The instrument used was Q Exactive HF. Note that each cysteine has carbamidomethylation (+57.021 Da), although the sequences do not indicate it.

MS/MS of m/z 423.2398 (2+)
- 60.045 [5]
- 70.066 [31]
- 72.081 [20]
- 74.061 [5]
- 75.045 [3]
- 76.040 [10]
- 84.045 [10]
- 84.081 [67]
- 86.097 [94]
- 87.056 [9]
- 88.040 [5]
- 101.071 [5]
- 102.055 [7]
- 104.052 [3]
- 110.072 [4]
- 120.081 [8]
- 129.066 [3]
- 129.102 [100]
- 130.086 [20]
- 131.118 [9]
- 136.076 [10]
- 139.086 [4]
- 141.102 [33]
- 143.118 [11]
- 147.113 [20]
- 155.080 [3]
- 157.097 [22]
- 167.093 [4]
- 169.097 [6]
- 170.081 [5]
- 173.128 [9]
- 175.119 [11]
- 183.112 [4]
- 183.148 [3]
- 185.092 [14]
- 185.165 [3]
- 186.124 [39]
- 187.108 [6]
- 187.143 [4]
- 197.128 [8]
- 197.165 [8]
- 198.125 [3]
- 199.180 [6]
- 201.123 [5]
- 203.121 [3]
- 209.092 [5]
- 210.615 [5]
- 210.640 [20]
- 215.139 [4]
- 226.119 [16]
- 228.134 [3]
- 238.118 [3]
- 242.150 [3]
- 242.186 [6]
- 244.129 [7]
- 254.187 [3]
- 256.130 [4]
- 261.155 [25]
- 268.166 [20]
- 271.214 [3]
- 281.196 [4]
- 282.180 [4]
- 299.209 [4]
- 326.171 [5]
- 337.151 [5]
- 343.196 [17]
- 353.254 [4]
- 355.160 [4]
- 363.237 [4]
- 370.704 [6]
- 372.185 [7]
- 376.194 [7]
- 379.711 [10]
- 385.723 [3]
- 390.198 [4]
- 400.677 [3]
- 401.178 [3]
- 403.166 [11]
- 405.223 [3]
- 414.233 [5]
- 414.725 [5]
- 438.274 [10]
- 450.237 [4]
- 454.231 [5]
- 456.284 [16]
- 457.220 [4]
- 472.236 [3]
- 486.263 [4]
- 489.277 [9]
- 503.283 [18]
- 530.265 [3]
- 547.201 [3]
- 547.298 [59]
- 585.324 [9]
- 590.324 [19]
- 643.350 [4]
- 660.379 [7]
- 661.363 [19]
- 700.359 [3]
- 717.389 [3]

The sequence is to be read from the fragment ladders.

At charge 2+, a precursor m/z of 423.2398 gives a neutral mass of 844.465 Da.

In the y series, reading runs from the C-terminus and begins at water plus a proton (19.018):
y1 147.113: +128.095 = K
y2 261.155: +114.042 = N
y3 390.198: +129.043 = a mass that would fit E
y4 503.283: +113.085 = L/I
From the last y ion to the intact peptide (MH+): 342.19 = a mass that would fit R + W

b series, reading in from the N-terminus, initial value a proton (1.007):
b2 244.129: +243.122 = a mass that would fit D + K, or R + S
b3 343.196: +99.067 = V
b4 456.284: +113.088 = L/I
b5 585.324: +129.040 = a mass that would fit E
Remainder from the last b ion to MH+ minus water: 242.14 = a mass that would fit E + L/I, or K + N

Together the steps give {243.122}VL{129.040}NK, with each open stretch written as its mass. Any L could be I.

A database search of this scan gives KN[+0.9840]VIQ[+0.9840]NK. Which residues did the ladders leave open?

243.122 = KN[+0.9840] (calculated 243.122)
129.040 = Q[+0.9840] (calculated 129.043)
Its calculated mass is 844.465 Da, and the precursor gives 844.465.

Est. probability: 0.98
Peak identities: 147.113 y1+, 261.155 y2+, 390.198 y3+, 503.283 y4+, 244.129 b2+, 343.196 b3+, 456.284 b4+, 585.324 b5+, 129.102 y1-H2O+, 130.086 y1-NH3+, 372.185 y3-H2O+, 226.119 b2-H2O+, 326.171 b3-NH3+, 438.274 b4-H2O+, 414.233 p-H2O++, 414.725 p-NH3++, 72.081 Imm-V, 84.081 Imm-K-NH3, 86.097 Imm-L/I, 87.056 Imm-N